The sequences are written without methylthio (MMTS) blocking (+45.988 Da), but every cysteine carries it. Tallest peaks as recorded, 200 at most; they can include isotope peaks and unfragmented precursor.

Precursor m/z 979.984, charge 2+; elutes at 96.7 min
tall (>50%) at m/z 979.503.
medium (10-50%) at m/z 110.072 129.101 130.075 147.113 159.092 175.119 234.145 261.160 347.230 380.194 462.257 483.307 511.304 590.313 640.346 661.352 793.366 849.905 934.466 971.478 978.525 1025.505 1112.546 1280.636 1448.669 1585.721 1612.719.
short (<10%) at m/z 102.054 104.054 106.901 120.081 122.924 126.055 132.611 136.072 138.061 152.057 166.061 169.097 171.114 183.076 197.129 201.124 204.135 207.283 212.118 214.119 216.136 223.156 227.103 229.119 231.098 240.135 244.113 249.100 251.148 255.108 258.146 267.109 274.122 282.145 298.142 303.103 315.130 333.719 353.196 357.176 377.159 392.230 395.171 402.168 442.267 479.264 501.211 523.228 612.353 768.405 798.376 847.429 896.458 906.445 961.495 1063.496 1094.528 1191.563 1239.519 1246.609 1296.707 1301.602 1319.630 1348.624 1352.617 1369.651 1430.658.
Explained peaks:
  102.054 imm. E
  110.072 imm. H
  120.081 imm. F
  129.101 y1-H2O
  147.113 y1
  159.092 imm. W
  201.124 internal LS
  216.136 y2-H2O
  229.119 internal DL
  234.145 y2
  249.100 internal HE-H2O
  261.160 b2
  267.109 internal HE
  315.130 internal AQD
  347.230 y3
  357.176 internal QDL
  380.194 internal LHE
  462.257 y4
  483.307 a4
  501.211 internal WAQD
  511.304 b4
  523.228 internal HEQQ
  590.313 y5
  612.353 a5
  640.346 b5
  661.352 y6
  768.405 b6
  793.366 y13^2
  847.429 y7
  849.905 y14^2
  896.458 b7
  906.445 y15^2
  934.466 y8
  971.478 precursor-NH3^2
  1025.505 b8
  1063.496 y9
  1094.528 b9-H2O
  1112.546 b9
  1191.563 y10
  1301.602 y11-H2O
  1319.630 y11
  1352.617 b11-NH3
  1369.651 b11
  1430.658 y12-H2O
  1448.669 y12
  1585.721 y13
  1612.719 b13
Hits:
#1 FLLHEQQESWAQDLSK [very high]
Elemental formula: C88H131N23O28 | Calculated monoisotopic mass: 1957.9534 Da | Intensity explained: 64% | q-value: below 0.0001 | Order taken from the database: none

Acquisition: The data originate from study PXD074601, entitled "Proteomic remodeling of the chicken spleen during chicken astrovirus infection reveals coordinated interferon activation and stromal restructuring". The analysed material came from Gallus gallus. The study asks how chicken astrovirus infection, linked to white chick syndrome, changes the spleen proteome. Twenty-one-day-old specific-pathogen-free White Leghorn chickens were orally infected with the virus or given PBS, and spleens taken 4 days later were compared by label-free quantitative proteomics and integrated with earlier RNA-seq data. Experimental condition: strain: specific-pathogen-free White Leghorn; material: spleen; time: 4 days post-infection. Digestion: trypsin. These spectra were measured on Q Exactive.